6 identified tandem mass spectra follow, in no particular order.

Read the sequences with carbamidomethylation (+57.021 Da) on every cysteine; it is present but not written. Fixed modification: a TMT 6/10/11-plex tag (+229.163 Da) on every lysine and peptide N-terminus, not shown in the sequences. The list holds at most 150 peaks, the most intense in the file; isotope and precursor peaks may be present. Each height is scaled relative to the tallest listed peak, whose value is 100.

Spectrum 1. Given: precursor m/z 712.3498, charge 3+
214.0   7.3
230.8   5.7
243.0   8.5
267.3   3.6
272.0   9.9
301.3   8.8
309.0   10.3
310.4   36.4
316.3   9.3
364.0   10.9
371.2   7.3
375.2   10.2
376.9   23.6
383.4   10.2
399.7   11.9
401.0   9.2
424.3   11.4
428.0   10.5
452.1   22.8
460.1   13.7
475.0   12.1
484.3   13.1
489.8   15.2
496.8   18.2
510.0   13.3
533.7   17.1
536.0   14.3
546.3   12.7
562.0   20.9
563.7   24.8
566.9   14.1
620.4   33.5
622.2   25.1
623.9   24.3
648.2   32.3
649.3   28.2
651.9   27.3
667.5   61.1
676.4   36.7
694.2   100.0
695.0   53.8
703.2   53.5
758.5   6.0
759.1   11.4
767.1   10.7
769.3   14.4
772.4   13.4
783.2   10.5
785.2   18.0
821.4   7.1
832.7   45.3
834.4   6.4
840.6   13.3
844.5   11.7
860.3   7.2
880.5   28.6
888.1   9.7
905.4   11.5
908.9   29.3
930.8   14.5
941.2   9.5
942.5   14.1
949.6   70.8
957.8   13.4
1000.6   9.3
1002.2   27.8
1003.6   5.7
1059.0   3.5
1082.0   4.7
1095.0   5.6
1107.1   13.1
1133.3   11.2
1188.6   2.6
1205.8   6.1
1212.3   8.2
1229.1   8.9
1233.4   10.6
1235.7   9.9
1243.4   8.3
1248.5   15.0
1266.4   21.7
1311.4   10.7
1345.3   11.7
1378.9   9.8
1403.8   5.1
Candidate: DDAGQTLTTDWVQWNR - 0.90
Precursor neutral mass: 2134.028 Da
Identified fragments: b2^2 at 230.8, b2 at 460.1, b9^2 at 566.9, b12^2 at 767.1, y7 at 1003.6, y9-17 at 1188.6

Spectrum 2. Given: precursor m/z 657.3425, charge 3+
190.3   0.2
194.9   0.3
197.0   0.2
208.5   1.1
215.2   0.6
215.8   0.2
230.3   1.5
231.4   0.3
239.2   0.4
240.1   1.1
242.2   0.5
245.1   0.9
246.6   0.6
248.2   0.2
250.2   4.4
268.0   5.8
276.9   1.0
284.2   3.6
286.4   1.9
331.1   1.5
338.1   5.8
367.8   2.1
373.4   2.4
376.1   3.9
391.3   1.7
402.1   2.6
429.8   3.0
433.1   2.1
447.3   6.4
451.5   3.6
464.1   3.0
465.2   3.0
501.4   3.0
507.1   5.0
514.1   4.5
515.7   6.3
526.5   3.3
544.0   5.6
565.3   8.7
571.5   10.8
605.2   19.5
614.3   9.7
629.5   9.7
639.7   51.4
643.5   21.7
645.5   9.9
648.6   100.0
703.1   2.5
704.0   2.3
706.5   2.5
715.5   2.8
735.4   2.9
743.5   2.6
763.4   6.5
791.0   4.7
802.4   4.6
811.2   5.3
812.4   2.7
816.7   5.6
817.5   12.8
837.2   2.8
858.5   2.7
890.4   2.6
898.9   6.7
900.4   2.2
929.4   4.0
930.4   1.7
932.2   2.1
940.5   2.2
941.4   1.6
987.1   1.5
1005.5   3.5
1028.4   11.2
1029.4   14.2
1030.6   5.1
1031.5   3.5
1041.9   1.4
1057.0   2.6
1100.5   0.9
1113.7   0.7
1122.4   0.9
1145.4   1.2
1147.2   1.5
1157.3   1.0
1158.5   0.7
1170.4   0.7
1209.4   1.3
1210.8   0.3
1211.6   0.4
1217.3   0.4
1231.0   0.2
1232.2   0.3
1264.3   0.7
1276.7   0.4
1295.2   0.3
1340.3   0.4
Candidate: VATLEDATEM(ox)VNLYR - 0.90
Precursor neutral mass: 1969.006 Da
Identified fragments: y2 at 338.1, b7^2 at 465.2, b3 at 501.4, b8^2 at 515.7, y4 at 565.3, b9-18^2 at 571.5, y10-18^2 at 605.2, y10^2 or b4 at 614.3, y12^2 at 735.4, b5 at 743.5, y6 at 811.2, b6 at 858.5, b7 at 929.4, b7 isotope at 930.4, y7 at 940.5, y7 isotope at 941.4

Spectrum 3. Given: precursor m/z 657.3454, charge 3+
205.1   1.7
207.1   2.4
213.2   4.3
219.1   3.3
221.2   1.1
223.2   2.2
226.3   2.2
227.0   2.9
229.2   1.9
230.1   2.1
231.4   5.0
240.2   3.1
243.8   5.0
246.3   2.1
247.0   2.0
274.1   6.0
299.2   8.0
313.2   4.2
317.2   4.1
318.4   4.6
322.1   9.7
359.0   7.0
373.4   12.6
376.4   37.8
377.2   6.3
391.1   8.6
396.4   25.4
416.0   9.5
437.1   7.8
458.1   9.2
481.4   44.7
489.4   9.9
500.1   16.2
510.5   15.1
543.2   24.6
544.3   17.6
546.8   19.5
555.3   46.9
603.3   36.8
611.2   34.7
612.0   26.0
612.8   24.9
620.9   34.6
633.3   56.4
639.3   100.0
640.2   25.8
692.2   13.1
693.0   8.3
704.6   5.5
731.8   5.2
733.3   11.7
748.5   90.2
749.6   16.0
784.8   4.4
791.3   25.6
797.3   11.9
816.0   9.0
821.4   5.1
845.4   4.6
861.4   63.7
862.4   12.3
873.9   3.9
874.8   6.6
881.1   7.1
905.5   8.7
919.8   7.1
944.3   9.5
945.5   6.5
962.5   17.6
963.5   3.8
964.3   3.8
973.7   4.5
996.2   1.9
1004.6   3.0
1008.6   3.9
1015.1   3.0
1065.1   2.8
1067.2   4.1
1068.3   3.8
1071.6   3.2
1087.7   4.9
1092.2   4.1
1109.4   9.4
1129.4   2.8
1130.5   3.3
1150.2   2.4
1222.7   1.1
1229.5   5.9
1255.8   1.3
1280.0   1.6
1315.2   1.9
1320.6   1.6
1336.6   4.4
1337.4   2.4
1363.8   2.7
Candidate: IYADVNGFLDPVDFR - 0.99
Precursor neutral mass: 1969.014 Da
Identified fragments: y3^2 at 219.1, y5^2 at 317.2, y2 at 322.1, b5^2 at 396.4, y3 at 437.1, b7^2 at 481.4, b8^2 at 555.3, y5 at 633.3, b4 at 692.2, y13^2 at 733.3, y6 at 748.5, y6 isotope at 749.6, b5 at 791.3, b13-18^2 at 816.0, y7 at 861.4, y7 isotope at 862.4, b6 at 905.5, b7 at 962.5, b7 isotope at 963.5, y8 at 1008.6, b8 at 1109.4, b9 at 1222.7

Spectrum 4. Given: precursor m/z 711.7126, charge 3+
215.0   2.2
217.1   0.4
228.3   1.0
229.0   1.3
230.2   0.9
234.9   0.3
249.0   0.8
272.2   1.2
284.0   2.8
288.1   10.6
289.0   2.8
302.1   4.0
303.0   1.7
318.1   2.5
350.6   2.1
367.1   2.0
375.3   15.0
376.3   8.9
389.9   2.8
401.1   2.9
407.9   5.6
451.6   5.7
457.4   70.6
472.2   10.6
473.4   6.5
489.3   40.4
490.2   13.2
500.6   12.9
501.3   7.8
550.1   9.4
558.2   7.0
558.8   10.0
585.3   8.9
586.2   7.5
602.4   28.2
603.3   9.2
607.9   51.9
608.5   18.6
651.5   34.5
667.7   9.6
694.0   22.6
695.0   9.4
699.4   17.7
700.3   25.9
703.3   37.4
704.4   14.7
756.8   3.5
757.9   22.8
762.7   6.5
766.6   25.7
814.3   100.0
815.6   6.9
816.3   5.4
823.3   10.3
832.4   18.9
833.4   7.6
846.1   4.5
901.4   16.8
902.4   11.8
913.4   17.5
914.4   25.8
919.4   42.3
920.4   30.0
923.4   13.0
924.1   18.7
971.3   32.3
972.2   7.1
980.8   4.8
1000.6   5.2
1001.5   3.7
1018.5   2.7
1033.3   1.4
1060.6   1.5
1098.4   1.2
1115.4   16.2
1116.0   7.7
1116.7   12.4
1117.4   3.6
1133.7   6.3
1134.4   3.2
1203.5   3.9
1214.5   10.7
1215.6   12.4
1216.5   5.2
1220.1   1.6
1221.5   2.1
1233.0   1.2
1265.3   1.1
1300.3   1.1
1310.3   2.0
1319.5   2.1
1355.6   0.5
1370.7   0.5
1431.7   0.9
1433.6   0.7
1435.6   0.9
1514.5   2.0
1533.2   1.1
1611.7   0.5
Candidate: NELLDVSDVSETINSIR - 0.99
Precursor neutral mass: 2132.116 Da
Identified fragments: y2 at 288.1, y3 at 375.3, b6^2 at 457.4, y4-17 at 472.2, y4 at 489.3, y4 isotope at 490.2, y5-17 at 585.3, y5 at 602.4, y5 isotope at 603.3, b9^2 at 607.9, b10^2 at 651.5, b4 at 699.4, y6 at 703.3, y6 isotope at 704.4, b12^2 at 766.6, b5 or b13-18^2 at 814.3, b13^2 at 823.3, y7 at 832.4, y7 isotope at 833.4, y8-18 at 901.4, y8-18 isotope at 902.4, b6 at 913.4, b15-18^2 at 914.4, y8 at 919.4, y8 isotope at 920.4, b15^2 at 923.4, b16-18^2 at 971.3, y9 at 1018.5, y11-17 at 1203.5, b9 at 1214.5, y12 at 1319.5

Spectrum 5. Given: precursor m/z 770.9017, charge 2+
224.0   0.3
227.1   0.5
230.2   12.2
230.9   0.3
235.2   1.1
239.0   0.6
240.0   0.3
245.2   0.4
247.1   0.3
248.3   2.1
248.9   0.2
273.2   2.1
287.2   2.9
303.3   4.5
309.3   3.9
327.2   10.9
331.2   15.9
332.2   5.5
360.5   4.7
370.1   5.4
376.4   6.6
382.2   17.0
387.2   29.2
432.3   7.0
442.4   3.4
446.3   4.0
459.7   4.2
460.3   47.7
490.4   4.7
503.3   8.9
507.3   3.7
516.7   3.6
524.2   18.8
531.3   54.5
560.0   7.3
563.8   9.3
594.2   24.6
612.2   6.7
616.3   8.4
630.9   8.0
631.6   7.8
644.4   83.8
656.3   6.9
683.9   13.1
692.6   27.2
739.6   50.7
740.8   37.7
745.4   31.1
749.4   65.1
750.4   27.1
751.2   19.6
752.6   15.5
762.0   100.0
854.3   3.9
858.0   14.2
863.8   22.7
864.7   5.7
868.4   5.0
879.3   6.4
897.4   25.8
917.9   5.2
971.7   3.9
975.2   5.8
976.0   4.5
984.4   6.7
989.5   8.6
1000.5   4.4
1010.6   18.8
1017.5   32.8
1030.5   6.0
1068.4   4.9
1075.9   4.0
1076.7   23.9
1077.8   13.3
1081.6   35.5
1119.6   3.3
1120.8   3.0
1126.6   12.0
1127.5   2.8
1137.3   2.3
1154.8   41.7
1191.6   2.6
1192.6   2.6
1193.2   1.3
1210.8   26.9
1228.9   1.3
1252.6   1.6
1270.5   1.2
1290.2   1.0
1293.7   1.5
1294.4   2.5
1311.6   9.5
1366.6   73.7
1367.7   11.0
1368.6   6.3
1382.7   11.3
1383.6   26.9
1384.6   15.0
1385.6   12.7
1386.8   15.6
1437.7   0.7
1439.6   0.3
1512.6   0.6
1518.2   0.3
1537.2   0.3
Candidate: TEALEPFHPDR - 0.99
Precursor neutral mass: 1539.789 Da
Identified fragments: y2-17 at 273.2, a1 at 303.3, y5-18^2 at 327.2, b1 at 331.2, y3-17 at 370.1, y3 at 387.2, a2 at 432.3, b2-18 at 442.4, b2 at 460.3, a3 at 503.3, y4-17 at 507.3, y4 at 524.2, b3 at 531.3, b4 at 644.4, b10^2 at 683.9, prec-18^2 at 762.0, y7 at 897.4, b7-17 at 1000.5, y8 at 1010.6, b7 at 1017.5, y9 at 1081.6, b8 at 1154.8, y10-18 at 1192.6, y10 at 1210.8, b10 at 1366.6, b10 isotope at 1367.7

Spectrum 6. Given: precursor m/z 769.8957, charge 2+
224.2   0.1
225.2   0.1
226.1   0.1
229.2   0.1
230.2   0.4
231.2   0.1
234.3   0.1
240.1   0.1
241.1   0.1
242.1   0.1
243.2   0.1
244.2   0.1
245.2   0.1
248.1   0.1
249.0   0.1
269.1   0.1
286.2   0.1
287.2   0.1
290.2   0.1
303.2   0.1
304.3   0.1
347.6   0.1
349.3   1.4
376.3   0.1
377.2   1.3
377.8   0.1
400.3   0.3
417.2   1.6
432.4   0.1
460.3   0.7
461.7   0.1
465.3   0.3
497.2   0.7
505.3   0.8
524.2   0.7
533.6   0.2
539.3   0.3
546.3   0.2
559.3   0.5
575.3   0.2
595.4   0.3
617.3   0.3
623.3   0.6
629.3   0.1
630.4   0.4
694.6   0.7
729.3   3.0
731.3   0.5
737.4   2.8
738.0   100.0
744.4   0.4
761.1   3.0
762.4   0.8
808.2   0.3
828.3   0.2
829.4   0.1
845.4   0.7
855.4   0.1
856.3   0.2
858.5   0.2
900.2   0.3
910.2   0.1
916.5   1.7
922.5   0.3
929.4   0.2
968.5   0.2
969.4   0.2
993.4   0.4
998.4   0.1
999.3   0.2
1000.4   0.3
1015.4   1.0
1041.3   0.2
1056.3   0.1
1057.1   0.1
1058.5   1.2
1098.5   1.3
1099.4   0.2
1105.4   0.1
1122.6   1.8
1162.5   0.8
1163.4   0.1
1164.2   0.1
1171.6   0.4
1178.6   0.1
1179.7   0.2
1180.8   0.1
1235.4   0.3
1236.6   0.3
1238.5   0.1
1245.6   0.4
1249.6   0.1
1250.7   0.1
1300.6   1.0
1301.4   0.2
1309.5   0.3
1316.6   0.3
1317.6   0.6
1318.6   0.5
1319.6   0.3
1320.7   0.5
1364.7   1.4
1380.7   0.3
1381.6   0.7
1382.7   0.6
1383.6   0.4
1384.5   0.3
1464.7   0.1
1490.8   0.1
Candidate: FM(ox)VANNAELER - 0.90
Precursor neutral mass: 1537.777 Da
Identified fragments: prec-18^2 at 761.1

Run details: Species of origin: Escherichia coli. The study searched for new substrates and physiological roles of the E. coli intramembrane protease RseP. Membrane fractions from a ΔrseA ΔrseP strain expressing wild-type RseP or the proteolytically inactive RseP(E23Q) (three biological replicates each) were compared by TMT 6-plex quantitative proteomics. Mid-log cells in L broth with glucose, IPTG, cAMP at 30 °C; membranes by ultracentrifugation, PTS solubilisation, Lys-C/trypsin digestion, TMT 6-plex labelling, SCX StageTip fractionation; nanoLC C18, Orbitrap Fusion Lumos SPS-MS3. The proteins underwent trypsin digestion. MS2 resolution: low (0.5 m/z tolerance).